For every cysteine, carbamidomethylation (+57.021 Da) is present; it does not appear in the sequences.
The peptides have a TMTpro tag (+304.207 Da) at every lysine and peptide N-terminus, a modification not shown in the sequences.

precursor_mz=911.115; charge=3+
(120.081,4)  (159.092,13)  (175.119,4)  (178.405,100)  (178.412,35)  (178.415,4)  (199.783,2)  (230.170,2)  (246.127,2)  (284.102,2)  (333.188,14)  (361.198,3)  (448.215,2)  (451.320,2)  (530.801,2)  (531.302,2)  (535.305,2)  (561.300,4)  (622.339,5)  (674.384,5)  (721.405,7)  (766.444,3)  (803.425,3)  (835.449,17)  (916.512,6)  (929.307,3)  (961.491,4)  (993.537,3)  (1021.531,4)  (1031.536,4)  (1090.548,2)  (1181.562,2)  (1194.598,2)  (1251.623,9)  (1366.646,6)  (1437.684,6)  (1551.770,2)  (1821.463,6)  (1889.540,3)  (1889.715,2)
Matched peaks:
| m/z | ion |
|---|---|
| 175.119 | y1 |
| 333.188 | y3 |
| 448.215 | y4 |
| 561.300 | y5 |
| 674.384 | y6 |
| 803.425 | y7 |
| 916.512 | y8 |
| 1031.536 | y9 |
| 1194.598 | y10 |
| 1251.623 | y11 |
| 1366.646 | y12 |
| 1437.684 | y13 |
| 535.305 | b2 |
| 622.339 | b3 |
| 721.405 | b4 |
| 835.449 | b5 |
| 1021.531 | b6 |
| 1181.562 | b7 |
| 993.537 | a6 |
| 159.092 | Imm-W |
Top hit: ETSVNWCLADGYDLEILDGTR [99%]
Bond coverage: 18 of 20
Protein: Double-stranded RNA-specific adenosine deaminase (ADAR, P55265)
Residues the ladder does not order: E1-T2, G19-T20

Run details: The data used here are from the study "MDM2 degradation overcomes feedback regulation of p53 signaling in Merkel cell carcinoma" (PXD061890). Derived from Homo sapiens. Peptides were produced with trypsin as the protease. Peptides were fragmented with HCD and the spectra were recorded on Orbitrap Fusion Lumos.